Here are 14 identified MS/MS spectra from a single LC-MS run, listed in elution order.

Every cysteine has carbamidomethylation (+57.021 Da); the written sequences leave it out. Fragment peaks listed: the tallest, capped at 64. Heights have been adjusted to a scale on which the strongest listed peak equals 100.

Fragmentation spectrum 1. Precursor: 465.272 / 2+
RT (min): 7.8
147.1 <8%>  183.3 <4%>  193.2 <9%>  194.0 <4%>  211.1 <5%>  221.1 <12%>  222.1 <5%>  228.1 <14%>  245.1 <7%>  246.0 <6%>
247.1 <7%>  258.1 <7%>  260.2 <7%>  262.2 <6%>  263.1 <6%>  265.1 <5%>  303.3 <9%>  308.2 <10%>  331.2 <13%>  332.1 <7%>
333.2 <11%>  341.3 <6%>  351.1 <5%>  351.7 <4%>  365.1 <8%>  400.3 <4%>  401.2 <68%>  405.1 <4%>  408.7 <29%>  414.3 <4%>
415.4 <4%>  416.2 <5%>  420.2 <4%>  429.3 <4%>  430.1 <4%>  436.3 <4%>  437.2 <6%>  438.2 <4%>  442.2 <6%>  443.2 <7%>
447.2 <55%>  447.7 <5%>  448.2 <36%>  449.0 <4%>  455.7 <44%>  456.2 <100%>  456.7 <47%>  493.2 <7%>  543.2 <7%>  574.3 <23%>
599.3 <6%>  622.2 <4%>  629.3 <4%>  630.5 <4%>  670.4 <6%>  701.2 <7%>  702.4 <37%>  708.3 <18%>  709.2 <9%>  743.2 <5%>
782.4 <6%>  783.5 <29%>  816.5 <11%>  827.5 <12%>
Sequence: INKNEALK
Probability: 98%
Calculated mass: 928.5342 Da; Share of listed intensity explained: 35%; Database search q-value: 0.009; Taxon: Prymnesium parvum
Explained peaks:
147.1 y1
211.1 b2-NH3
228.1 b2
260.2 y2
331.2 y3
408.7 y7²⁺
456.2 precursor-H2O²⁺
574.3 y5
599.3 b5
670.4 b6
702.4 y6
783.5 b7
816.5 y7

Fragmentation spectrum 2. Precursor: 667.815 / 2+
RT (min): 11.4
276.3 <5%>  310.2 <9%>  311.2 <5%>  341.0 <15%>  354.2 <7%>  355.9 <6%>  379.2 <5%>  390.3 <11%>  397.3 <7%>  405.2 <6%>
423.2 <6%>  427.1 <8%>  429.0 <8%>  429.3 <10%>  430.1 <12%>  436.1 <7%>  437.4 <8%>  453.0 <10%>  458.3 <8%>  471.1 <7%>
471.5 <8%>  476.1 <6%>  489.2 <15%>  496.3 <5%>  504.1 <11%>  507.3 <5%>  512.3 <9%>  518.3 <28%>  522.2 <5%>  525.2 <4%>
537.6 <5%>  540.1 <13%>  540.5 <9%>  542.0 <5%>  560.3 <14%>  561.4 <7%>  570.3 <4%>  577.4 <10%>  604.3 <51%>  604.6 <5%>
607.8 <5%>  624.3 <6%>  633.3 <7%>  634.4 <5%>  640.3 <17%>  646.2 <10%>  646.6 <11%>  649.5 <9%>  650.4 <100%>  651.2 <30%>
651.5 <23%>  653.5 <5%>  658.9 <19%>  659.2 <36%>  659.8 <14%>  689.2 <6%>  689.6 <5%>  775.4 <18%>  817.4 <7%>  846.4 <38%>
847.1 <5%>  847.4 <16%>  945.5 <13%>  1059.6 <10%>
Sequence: GSSSAVAEQNQTR
Probability: 99%
Calculated mass: 1333.6222 Da; Share of listed intensity explained: 27%; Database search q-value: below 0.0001; Taxon: Prymnesium parvum
Explained peaks:
276.3 y2
390.3 b5
489.2 b6
518.3 y4
560.3 b7
561.4 b7 M+1
646.2 y5
659.2 precursor-H2O²⁺
689.2 b8
775.4 y6
817.4 b9
846.4 y7
945.5 y8
1059.6 b11

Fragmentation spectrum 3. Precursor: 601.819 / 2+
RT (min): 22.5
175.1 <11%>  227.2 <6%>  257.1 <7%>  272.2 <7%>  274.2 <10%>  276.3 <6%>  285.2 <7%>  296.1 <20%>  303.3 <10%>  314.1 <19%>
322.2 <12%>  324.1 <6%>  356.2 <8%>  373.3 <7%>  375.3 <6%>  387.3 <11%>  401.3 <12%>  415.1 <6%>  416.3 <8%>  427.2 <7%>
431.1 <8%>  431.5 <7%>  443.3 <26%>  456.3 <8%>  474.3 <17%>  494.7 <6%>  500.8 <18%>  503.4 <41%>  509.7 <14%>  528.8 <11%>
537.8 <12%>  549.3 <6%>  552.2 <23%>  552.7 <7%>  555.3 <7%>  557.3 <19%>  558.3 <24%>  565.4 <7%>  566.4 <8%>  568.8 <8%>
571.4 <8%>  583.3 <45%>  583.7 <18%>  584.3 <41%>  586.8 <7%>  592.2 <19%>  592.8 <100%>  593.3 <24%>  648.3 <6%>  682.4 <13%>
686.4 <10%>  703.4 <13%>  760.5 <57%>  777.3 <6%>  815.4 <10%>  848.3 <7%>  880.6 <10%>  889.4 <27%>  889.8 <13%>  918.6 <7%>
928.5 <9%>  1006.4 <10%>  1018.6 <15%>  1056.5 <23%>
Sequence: SPEEGTVSIRK
Probability: 99%
Calculated mass: 1201.6303 Da; Share of listed intensity explained: 50%; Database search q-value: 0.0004; Taxon: Prymnesium parvum
Explained peaks:
285.2 y2-H2O
296.1 b3-H2O
303.3 y2
314.1 b3
415.1 a4
416.3 y3
443.3 b4
503.4 y4
509.7 y9²⁺
558.3 y10²⁺
583.3 b6-H2O
592.8 precursor-H2O²⁺
682.4 b7-H2O
686.4 y6-NH3
703.4 y6
760.5 y7
889.4 y8
1018.6 y9
1056.5 b10

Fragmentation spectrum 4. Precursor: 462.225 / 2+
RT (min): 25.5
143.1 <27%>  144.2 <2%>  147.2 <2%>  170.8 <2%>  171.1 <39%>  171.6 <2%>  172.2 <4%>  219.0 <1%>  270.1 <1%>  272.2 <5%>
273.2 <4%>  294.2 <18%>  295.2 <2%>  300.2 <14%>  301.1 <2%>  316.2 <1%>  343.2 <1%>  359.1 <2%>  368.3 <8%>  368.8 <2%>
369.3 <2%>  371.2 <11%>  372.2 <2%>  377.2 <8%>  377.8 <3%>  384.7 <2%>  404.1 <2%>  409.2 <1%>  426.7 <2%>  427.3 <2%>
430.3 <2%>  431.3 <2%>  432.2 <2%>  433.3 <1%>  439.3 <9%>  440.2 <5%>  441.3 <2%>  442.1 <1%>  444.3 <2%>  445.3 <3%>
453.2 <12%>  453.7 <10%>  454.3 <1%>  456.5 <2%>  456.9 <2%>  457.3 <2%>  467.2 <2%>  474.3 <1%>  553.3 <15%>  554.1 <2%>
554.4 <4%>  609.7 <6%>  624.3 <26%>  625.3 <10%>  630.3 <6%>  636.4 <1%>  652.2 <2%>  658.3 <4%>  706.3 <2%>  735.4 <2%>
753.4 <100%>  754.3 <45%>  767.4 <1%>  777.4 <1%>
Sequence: AVEASGDFK
Probability: 99%
Calculated mass: 922.4396 Da; Share of listed intensity explained: 74%; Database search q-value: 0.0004; Taxon: Prymnesium parvum
Explained peaks:
143.1 a2
147.2 y1
171.1 b2
272.2 a3
294.2 y2
300.2 b3
371.2 b4
372.2 b4 M+1
377.2 y7²⁺
453.2 precursor-H2O²⁺
553.3 y5
554.1 y5 M+1
624.3 y6
625.3 y6 M+1
630.3 b7
753.4 y7
754.3 y7 M+1

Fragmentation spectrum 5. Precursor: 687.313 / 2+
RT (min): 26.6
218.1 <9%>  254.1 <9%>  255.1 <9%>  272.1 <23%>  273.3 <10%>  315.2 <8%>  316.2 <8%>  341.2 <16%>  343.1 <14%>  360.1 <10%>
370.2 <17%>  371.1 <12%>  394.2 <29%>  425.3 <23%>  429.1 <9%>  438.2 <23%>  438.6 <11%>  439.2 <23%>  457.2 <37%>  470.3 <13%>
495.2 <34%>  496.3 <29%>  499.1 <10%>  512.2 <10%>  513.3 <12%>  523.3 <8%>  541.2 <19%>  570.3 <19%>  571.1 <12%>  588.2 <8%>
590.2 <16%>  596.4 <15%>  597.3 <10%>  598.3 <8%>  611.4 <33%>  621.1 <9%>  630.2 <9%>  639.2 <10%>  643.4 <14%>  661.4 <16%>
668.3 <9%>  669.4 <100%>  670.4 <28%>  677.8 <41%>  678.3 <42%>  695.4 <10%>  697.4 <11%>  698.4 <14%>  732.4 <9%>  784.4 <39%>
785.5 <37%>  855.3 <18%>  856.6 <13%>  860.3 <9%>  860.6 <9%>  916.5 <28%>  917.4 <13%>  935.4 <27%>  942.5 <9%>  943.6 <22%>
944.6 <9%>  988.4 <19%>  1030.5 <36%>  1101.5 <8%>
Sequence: ENAAGAQAAADEAGK
Probability: 95%
Calculated mass: 1372.6219 Da; Share of listed intensity explained: 20%; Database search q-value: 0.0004; Taxon: Prymnesium parvum
Explained peaks:
315.2 b3
425.3 b5-H2O
495.2 y11²⁺
590.2 y6
661.4 y7
678.3 precursor-H2O²⁺
732.4 y8
784.4 b9
855.3 b10
860.3 y9
988.4 y11

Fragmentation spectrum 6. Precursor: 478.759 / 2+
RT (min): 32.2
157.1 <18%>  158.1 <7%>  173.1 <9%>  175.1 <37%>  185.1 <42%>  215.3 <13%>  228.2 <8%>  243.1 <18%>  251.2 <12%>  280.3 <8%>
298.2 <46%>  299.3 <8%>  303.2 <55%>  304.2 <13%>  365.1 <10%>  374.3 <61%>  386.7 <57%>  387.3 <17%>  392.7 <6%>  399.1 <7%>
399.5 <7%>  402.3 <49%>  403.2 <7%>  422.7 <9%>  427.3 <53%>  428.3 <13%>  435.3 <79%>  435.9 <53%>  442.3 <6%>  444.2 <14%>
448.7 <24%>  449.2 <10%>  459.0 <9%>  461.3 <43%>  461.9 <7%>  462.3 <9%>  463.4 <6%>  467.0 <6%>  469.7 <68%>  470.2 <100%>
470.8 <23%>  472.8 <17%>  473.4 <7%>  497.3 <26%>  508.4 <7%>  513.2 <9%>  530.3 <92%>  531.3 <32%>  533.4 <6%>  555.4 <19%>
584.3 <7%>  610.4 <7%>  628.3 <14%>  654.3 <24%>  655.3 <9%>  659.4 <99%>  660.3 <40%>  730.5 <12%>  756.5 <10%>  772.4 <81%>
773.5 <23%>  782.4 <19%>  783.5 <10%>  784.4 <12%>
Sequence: SPLEQVQR
Probability: 99%
Calculated mass: 955.5087 Da; Share of listed intensity explained: 60%; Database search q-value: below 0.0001; Taxon: Prymnesium parvum
Explained peaks:
157.1 a2 or y1-H2O
175.1 y1
185.1 b2
280.3 b3-H2O
298.2 b3
303.2 y2
386.7 y6²⁺
402.3 y3
403.2 y3 M+1
427.3 b4
428.3 b4 M+1
435.3 y7²⁺
469.7 precursor-H2O²⁺
530.3 y4
531.3 y4 M+1
555.4 b5
654.3 b6
655.3 b6 M+1
659.4 y5
660.3 y5 M+1
772.4 y6
773.5 y6 M+1
782.4 b7
783.5 b7 M+1

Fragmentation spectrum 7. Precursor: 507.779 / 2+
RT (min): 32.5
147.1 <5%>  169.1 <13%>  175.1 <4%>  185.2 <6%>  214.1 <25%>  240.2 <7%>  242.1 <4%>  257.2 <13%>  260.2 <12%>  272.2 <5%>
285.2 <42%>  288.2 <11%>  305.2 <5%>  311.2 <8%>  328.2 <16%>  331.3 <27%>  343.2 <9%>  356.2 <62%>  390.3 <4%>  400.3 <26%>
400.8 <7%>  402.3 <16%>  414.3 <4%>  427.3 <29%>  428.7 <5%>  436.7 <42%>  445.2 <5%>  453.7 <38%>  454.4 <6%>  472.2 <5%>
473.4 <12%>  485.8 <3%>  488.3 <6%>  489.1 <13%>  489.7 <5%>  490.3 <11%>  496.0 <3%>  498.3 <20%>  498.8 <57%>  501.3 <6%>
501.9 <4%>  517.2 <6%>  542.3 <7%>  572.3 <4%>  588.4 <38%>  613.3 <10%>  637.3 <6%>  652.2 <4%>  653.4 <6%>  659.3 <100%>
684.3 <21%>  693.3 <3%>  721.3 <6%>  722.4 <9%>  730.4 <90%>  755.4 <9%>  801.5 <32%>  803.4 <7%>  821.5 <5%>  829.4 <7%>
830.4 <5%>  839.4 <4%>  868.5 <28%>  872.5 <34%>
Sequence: AAAAAADAAALK
Probability: 99%
Calculated mass: 1013.5506 Da; Share of listed intensity explained: 71%; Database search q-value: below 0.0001; Taxon: Prymnesium parvum
Explained peaks:
147.1 y1
214.1 b3
242.1 y2-H2O
257.2 a4
260.2 y2
285.2 b4
328.2 a5
331.3 y3
356.2 b5
402.3 y4
427.3 b6
436.7 y10²⁺
472.2 y11²⁺
473.4 y5
498.8 precursor-H2O²⁺
542.3 b7
588.4 y6
613.3 b8
659.3 y7
684.3 b9
730.4 y8
755.4 b10
801.5 y9
868.5 b11
872.5 y10

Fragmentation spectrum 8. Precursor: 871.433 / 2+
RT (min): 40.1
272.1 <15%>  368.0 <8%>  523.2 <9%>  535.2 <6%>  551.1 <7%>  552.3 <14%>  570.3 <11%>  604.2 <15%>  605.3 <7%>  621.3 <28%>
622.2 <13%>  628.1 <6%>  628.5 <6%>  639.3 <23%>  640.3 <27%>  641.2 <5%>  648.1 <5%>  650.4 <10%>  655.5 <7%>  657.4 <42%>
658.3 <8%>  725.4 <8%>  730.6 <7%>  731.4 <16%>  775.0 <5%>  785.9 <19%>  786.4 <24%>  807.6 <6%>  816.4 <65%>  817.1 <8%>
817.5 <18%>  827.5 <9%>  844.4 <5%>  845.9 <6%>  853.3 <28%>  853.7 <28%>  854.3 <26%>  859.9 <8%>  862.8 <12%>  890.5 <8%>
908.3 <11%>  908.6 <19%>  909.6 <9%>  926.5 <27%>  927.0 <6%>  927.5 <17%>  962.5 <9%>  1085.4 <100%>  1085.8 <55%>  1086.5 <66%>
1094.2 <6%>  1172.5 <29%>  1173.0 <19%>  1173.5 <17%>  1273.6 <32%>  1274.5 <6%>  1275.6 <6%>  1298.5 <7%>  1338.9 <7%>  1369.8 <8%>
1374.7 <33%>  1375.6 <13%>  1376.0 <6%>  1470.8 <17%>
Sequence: GNPVTTSPTAPASSTTPR
Probability: 99%
Calculated mass: 1740.8642 Da; Share of listed intensity explained: 50%; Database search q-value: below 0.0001; Taxon: Prymnesium parvum
Explained peaks:
272.1 y2
368.0 b4
552.3 b6-H2O
570.3 b6
628.5 y13-H2O²⁺
639.3 b7-H2O
640.3 b7-NH3
641.2 b7-NH3 M+1
648.1 y6
657.4 b7
658.3 b7 M+1
785.9 y16²⁺
816.4 y8
827.5 a9
908.6 b10-H2O
909.6 b10-H2O M+1
926.5 b10
1085.4 y11
1172.5 y12
1273.6 y13
1274.5 y13 M+1
1369.8 b15
1374.7 y14
1375.6 y14 M+1
1470.8 b16

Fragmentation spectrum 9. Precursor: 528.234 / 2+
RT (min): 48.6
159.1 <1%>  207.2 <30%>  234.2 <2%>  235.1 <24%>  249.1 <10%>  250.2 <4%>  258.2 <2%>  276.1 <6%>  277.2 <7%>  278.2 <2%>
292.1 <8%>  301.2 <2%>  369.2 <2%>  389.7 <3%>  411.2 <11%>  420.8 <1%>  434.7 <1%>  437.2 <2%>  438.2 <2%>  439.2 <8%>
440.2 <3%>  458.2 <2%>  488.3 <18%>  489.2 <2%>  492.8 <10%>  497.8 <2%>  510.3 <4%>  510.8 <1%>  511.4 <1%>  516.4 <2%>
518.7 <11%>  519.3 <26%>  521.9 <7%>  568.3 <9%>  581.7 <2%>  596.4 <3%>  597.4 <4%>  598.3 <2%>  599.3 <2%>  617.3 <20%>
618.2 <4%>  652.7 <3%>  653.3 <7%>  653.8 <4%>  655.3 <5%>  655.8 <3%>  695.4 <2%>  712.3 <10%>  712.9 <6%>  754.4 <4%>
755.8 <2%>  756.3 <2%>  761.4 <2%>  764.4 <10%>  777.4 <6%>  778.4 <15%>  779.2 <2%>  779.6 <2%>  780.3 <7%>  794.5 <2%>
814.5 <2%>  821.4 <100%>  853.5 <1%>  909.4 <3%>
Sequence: AYGFEPDEK
Probability: 99%
Calculated mass: 1054.4607 Da; Share of listed intensity explained: 65%; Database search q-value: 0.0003
Explained peaks:
207.2 a2
235.1 b2
258.2 y2-H2O
276.1 y2
292.1 b3
411.2 y7²⁺ or a4
439.2 b4
440.2 b4 M+1
488.3 y4
489.2 y4 M+1
492.8 y8²⁺
519.3 precursor-H2O²⁺
568.3 b5
617.3 y5
618.2 y5 M+1
764.4 y6
780.3 b7
821.4 y7
909.4 b8

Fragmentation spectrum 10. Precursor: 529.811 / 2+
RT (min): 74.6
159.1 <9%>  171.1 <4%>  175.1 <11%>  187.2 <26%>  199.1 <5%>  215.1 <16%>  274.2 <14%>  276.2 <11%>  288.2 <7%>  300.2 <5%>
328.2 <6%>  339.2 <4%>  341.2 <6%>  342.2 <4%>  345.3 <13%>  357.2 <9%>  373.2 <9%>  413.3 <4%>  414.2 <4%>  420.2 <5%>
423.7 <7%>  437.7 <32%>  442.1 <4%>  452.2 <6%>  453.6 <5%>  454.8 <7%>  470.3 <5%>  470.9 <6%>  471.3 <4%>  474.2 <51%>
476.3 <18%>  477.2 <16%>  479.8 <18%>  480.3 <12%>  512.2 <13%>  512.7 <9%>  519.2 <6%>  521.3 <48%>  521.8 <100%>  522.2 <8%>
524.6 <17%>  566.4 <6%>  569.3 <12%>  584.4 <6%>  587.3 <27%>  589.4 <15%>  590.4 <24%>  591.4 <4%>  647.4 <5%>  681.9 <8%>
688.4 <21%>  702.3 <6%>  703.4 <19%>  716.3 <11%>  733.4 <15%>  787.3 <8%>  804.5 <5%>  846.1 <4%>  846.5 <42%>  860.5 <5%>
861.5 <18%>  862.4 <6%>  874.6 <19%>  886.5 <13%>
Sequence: TPGTLLSLTR
Probability: 90%
Calculated mass: 1057.6132 Da; Share of listed intensity explained: 23%; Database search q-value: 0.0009; Taxon: Prymnesium parvum
Explained peaks:
171.1 a2
175.1 y1
199.1 b2
276.2 y2
339.2 b4-H2O
357.2 b4
452.2 b5-H2O
470.3 b5
476.3 y4
521.8 precursor-NH3²⁺
589.4 y5
702.3 y6
860.5 y8

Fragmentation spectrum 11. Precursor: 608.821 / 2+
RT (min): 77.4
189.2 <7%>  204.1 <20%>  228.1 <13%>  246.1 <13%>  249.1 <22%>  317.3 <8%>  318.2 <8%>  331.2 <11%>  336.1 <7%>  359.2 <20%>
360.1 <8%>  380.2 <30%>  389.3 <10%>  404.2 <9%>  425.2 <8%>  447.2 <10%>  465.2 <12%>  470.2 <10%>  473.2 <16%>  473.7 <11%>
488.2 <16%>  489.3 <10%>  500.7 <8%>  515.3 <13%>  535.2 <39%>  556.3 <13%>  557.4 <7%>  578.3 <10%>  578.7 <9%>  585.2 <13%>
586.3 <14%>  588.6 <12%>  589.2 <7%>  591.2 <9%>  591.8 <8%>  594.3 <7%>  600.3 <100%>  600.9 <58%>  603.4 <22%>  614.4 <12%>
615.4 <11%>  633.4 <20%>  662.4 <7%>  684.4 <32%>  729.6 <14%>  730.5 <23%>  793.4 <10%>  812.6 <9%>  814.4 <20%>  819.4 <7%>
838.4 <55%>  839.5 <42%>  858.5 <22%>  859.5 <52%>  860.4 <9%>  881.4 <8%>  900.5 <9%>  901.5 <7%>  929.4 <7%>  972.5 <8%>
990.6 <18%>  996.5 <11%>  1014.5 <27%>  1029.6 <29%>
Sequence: TSGLEDPLSIGK
Probability: 99%
Calculated mass: 1215.6347 Da; Share of listed intensity explained: 30%; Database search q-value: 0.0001; Taxon: Prymnesium parvum
Explained peaks:
189.2 b2
204.1 y2
228.1 b3-H2O
246.1 b3
317.3 y3
331.2 a4
359.2 b4
404.2 y4
470.2 b5-H2O
488.2 b5
585.2 b6-H2O
600.3 precursor-H2O²⁺
603.4 b6
614.4 y6
729.6 y7
858.5 y8
900.5 b9
901.5 b9 M+1

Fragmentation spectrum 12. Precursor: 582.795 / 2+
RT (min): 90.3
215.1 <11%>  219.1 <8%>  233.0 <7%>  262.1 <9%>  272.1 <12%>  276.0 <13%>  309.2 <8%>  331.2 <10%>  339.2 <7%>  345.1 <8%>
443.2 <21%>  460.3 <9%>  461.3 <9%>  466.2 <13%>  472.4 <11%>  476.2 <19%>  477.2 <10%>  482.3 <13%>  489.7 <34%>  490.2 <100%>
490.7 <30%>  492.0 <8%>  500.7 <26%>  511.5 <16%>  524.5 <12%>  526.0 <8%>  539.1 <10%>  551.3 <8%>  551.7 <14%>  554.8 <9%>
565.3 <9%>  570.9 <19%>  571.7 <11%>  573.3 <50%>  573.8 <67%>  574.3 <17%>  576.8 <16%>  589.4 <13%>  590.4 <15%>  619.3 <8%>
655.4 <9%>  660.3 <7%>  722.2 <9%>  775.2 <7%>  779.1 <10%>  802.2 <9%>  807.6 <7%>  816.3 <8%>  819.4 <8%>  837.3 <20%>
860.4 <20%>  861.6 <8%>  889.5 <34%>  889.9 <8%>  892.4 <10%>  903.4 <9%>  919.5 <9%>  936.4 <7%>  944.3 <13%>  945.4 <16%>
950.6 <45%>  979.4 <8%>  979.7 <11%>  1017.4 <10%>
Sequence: LTLDDFEVGR
Probability: 99%
Calculated mass: 1163.5823 Da; Share of listed intensity explained: 20%; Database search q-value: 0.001; Taxon: Prymnesium parvum
Explained peaks:
215.1 b2
331.2 y3
443.2 b4
460.3 y4
573.8 precursor-H2O²⁺
722.2 y6
816.3 b7-H2O
837.3 y7
950.6 y8

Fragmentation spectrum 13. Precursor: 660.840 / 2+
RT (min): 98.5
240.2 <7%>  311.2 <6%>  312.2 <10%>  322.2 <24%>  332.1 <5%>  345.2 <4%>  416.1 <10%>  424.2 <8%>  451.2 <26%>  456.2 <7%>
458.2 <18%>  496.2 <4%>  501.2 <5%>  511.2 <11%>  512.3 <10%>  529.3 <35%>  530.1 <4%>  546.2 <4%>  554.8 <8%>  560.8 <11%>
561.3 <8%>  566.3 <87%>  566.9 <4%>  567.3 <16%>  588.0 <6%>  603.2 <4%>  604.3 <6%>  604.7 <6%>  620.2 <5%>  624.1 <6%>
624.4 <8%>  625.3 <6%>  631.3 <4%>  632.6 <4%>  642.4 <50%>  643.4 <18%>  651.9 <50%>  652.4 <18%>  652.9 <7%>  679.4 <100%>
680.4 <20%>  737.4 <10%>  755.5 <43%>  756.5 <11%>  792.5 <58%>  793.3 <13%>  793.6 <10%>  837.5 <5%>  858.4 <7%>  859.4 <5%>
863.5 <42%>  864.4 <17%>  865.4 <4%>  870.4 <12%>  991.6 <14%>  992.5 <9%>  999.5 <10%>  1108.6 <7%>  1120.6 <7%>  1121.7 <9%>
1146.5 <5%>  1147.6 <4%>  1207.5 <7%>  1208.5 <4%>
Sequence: ISEQALLDEFR
Probability: 99%
Calculated mass: 1319.6721 Da; Share of listed intensity explained: 78%; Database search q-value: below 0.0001
Explained peaks:
312.2 b3-H2O
322.2 y2
451.2 y3
458.2 b4
496.2 y8²⁺
511.2 b5-H2O
529.3 b5
530.1 b5 M+1
560.8 y9²⁺
566.3 y4
604.3 y10²⁺
624.4 b6-H2O
642.4 b6
643.4 b6 M+1
651.9 precursor-H2O²⁺
679.4 y5
680.4 y5 M+1
737.4 b7-H2O
755.5 b7
756.5 b7 M+1
792.5 y6
793.3 y6 M+1
863.5 y7
864.4 y7 M+1
870.4 b8
991.6 y8
992.5 y8 M+1
999.5 b9
1120.6 y9
1146.5 b10
1147.6 b10 M+1
1207.5 y10
1208.5 y10 M+1

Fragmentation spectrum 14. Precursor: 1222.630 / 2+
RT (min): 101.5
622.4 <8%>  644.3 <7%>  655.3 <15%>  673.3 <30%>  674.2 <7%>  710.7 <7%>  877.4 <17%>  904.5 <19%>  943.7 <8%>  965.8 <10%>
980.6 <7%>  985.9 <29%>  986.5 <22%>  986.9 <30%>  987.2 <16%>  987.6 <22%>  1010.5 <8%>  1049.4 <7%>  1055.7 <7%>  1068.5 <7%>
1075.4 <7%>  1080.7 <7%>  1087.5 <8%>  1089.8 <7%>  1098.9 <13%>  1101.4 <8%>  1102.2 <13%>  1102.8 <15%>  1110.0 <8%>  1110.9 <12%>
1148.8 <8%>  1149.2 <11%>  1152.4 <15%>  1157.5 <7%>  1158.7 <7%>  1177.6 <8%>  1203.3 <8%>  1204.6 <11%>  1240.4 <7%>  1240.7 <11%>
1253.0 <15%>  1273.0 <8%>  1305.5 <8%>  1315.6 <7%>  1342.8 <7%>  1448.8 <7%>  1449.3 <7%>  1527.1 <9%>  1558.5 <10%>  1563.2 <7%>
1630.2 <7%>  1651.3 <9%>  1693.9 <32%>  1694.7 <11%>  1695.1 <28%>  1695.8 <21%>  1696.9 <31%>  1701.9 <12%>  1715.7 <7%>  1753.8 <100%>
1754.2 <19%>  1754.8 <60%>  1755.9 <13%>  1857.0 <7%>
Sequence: TFELTVPQGSGSGQQLAVELPSAK
Probability: 90%
Calculated mass: 2443.2595 Da; Share of listed intensity explained: 25%; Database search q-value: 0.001; Taxon: Prymnesium parvum
Explained peaks:
644.3 y6
655.3 y13-H2O²⁺
673.3 b6-H2O
674.2 b6-H2O M+1
877.4 y18²⁺
1055.7 y10
1098.9 y22²⁺
1204.6 b12
1240.7 y12
1701.9 b17
1753.8 y18

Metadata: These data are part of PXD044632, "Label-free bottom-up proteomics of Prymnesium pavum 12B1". Species: Prymnesium parvum. The sample: strain: 12B1; material: lyophilized cell pellet; extract: tryptic peptides (urea/SDS lysate). Digestion was done with trypsin. Setup: Orbitrap Fusion, CID. Fragment tolerance: 0.5 m/z.